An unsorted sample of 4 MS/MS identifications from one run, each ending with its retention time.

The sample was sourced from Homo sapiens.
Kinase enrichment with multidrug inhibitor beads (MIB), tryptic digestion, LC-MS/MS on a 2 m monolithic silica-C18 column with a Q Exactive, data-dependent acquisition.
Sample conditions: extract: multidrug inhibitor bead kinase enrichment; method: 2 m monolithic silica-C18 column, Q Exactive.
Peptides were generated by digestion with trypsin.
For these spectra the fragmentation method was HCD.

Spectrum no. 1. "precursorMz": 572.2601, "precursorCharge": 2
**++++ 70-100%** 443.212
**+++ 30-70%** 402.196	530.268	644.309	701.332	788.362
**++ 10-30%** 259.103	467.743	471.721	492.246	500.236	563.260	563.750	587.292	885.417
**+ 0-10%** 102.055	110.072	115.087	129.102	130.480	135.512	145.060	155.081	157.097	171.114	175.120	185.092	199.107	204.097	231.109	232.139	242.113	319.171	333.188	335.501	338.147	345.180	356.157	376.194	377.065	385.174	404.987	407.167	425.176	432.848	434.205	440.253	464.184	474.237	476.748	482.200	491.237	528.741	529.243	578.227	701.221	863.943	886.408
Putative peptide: SGGGPSGGGPGGSGR, 99%
Interpreted peaks: 145.06 (b2), 155.08 (int GP), 157.10 (int PS-CO), 175.12 (y1), 185.09 (int PS), 231.11 (a4), 232.14 (y2), 242.11 (int GPS), 259.10 (b4), 319.17 (y3), 338.15 (b5-H2O), 356.16 (b5), 376.19 (y4), 425.18 (b6-H2O), 434.21 (y11-H2O 2+), 443.21 (y11 2+), 471.72 (y12 2+), 482.20 (b7-H2O), 491.24 (y13-H2O 2+), 500.24 (y13 2+), 528.74 (y14 2+), 529.24 (y14 2+ isotope), 530.27 (y6), 563.26 (prec-H2O 2+), 563.75 (prec-NH3 2+), 587.29 (y7), 644.31 (y8), 701.33 (y9), 788.36 (y10), 885.42 (y11)
Elution time: 61.1 minutes

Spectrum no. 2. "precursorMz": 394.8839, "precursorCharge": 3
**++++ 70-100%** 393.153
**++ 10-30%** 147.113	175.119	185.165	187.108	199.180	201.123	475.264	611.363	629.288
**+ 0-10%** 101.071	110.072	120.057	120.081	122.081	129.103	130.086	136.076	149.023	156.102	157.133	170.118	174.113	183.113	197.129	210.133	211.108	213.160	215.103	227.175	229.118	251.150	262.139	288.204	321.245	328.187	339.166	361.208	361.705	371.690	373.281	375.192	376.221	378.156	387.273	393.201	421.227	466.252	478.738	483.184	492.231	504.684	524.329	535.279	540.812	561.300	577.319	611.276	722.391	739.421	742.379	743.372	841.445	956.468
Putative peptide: LLDVIHTEN[Deamidated]K, 99%
Interpreted peaks: 110.07 (imm(H)), 129.10 (y1-H2O), 130.09 (y1-NH3), 147.11 (y1), 199.18 (a2), 227.18 (b2), 262.14 (y2), 328.19 (int LDV), 371.69 (y6 2+), 421.23 (y7 2+), 478.74 (y8 2+), 483.18 (int HTEN[Deamidated]), 492.23 (y4), 535.28 (y9 2+), 611.28 (y5-H2O), 629.29 (y5), 742.38 (y6), 841.45 (y7), 956.47 (y8)
Elution time: 184.0 minutes

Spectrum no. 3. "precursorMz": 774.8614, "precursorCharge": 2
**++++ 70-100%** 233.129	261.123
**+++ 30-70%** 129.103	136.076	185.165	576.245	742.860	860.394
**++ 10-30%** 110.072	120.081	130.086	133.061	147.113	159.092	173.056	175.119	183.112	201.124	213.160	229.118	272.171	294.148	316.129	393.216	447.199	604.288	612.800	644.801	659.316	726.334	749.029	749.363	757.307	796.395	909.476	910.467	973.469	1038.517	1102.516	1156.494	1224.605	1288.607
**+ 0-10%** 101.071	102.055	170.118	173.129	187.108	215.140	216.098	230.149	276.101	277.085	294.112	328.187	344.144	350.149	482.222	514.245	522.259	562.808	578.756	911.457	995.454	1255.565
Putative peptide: PYWELSNHEVM[Oxidation]K, 99%
Interpreted peaks: 102.06 (imm(E)), 110.07 (imm(H)), 129.10 (y1-H2O), 130.09 (y1-NH3), 136.08 (imm(Y)), 147.11 (y1), 159.09 (imm(W)), 173.13 (int LS-CO), 183.11 (int LS-H2O), 201.12 (int LS), 229.12 (int EV), 230.15 (y2-CH4SO), 233.13 (a2), 261.12 (b2), 294.15 (y2), 316.13 (int WE), 350.15 (int YW), 393.22 (y3), 447.20 (b3), 522.26 (y4), 576.25 (b4), 578.76 (b9 2+), 612.80 (y10-CH4SO 2+), 644.80 (y10 2+), 659.32 (y5), 726.33 (y11 2+), 742.86 (prec-CH4SO 2+), 796.40 (y7-CH4SO), 860.39 (y7), 909.48 (y8-CH4SO), 973.47 (y8), 1038.52 (y9-CH4SO), 1102.52 (y9), 1156.49 (b9), 1224.61 (y10-CH4SO), 1255.57 (b10), 1288.61 (y10)
Elution time: 201.6 minutes

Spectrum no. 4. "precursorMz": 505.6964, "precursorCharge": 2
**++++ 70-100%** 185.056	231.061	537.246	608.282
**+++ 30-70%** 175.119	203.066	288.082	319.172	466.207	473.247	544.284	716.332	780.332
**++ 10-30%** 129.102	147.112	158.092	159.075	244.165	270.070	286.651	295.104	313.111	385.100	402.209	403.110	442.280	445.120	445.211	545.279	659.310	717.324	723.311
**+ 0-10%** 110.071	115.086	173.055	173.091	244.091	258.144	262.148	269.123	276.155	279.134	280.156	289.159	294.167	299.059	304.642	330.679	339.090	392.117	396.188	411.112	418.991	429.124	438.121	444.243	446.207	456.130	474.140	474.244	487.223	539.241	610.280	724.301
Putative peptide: DDGDAAM[Oxidation]GSR, 99%
Interpreted peaks: 158.09 (y1-NH3), 173.06 (int DG), 175.12 (y1), 203.07 (a2), 231.06 (b2), 244.09 (int GDA), 262.15 (y2), 269.12 (y5 2+), 270.07 (b3-H2O), 288.08 (b3), 304.64 (y6 2+), 319.17 (y3), 385.10 (b4-H2O), 402.21 (y4-CH4SO), 403.11 (b4), 456.13 (b5-H2O), 466.21 (y4), 473.25 (y5-CH4SO), 474.14 (b5), 537.25 (y5), 544.28 (y6-CH4SO), 608.28 (y6), 659.31 (y7-CH4SO), 716.33 (y8-CH4SO), 723.31 (y7), 780.33 (y8)
Elution time: 53.0 minutes